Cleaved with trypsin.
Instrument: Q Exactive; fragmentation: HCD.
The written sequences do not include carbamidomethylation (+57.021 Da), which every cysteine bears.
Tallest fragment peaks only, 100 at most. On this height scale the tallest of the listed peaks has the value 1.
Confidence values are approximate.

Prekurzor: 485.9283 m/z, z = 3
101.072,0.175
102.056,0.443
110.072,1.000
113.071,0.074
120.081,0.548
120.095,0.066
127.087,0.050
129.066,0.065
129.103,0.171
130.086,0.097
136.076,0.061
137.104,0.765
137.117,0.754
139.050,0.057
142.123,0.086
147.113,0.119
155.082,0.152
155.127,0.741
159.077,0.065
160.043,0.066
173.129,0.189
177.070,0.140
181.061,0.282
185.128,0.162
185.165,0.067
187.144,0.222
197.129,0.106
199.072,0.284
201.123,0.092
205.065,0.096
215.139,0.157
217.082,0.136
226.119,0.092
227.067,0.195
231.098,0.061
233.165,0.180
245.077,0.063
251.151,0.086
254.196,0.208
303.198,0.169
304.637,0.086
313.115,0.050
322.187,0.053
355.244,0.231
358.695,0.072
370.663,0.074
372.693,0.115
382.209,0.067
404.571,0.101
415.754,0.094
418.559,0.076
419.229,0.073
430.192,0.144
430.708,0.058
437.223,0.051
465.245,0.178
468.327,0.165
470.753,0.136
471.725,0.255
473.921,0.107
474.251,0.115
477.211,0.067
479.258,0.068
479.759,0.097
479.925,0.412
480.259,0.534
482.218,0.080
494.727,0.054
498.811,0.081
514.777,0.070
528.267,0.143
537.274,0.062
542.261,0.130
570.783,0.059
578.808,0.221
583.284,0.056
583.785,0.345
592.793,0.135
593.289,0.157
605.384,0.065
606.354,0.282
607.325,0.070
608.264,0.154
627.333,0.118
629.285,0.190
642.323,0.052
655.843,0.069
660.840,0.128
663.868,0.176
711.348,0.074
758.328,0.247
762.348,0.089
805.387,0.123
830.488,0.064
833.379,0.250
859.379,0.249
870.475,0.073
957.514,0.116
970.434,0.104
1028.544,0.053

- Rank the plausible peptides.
  EDSQR(+10.01)PGAHLTVK(+8.01)
How sure: 0.99

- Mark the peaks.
  - 110.072: immonium H
- 137.117: y1-H2O
- 155.127: y1
- 480.259: precursor-NH3(3+)
- 102.056: a1
- 479.925: precursor-H2O(3+)
- 606.354: y11(2+)
- 833.379: b8-H2O
- 355.244: y3
- 254.196: y2
- 227.067: b2-H2O
- 663.868: y12(2+)
- 101.072: immonium Q
- 303.198: y5(2+)
- 468.327: y4
- 593.289: b11-NH3(2+)
- 608.264: b5-H2O
- 217.082: a2
- 592.793: b11-H2O(2+)
- 542.261: b10-H2O(2+)
- 970.434: b9-H2O
- 404.571: y11(3+)
- 415.754: y8(2+)
- 226.119: int(PGA)
- 762.348: b7-H2O
- 304.637: b5-H2O(2+)
- 498.811: y9(2+)
- 479.258: int(SQR(+10.01)P)
- 382.209: int(SQR(+10.01))
- 605.384: y5
- 830.488: y8
- 245.077: b2
- 494.727: b9(2+)
- 322.187: int(AHL)
- 642.323: b12-H2O(2+)